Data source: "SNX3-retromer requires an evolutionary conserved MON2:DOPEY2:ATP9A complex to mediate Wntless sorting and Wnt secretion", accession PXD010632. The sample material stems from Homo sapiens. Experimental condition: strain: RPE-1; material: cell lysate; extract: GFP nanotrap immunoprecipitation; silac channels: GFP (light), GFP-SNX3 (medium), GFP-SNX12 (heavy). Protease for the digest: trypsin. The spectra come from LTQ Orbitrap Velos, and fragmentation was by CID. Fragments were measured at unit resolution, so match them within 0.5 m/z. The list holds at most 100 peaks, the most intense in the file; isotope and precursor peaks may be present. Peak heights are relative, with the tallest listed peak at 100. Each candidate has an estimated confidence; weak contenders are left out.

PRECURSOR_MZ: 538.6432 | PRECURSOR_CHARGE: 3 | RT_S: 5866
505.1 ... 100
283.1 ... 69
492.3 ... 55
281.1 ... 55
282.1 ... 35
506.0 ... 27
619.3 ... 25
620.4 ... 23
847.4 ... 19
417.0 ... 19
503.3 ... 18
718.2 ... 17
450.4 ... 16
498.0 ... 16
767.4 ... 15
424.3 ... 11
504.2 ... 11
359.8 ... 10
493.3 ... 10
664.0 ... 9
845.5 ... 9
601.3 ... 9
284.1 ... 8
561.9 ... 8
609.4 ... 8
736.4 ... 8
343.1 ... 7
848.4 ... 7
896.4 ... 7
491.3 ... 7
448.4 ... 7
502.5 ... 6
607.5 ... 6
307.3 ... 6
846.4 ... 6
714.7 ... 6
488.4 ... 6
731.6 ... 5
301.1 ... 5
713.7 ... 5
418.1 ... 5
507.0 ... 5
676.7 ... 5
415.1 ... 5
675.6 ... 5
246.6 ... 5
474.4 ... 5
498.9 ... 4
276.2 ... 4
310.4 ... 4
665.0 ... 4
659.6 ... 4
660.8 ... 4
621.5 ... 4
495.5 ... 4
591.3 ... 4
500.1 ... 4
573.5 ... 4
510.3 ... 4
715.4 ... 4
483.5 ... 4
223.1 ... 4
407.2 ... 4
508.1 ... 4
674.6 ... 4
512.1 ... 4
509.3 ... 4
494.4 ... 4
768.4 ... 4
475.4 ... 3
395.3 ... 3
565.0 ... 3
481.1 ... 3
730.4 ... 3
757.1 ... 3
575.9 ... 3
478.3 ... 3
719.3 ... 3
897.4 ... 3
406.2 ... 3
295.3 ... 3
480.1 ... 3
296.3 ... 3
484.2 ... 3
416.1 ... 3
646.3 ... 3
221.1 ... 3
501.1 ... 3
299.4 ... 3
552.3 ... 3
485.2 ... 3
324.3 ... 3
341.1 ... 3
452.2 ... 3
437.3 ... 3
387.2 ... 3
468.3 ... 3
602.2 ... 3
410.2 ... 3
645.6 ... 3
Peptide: HLPASIVEFQPTLR[Label:13C(6)]
Confidence in the match: almost certain
Modified residues: a heavy SILAC label on R14
Formula: C68[13C]6H118N20O20
Calculated monoisotopic mass: 1612.9033 Da
Protein: Conserved oligomeric Golgi complex subunit 1 (COG1, Q8WTW3)
Protein's organism: Homo sapiens
Order not shown by the fragments: H1-I6, P11-R14
Peak labels: 492.3: y4 | 767.4: y6 | 896.4: y7 | 619.3: b6 | 359.8: b7++ | 847.4: b8 | 424.3: b8++ | 498.0: b9++ | 561.9: b10++ | 223.1: a2 | 601.3: b6-H2O or b11-H2O++ | 493.3: y4 isotope | 768.4: y6 isotope | 848.4: b8 isotope | 897.4: y7 isotope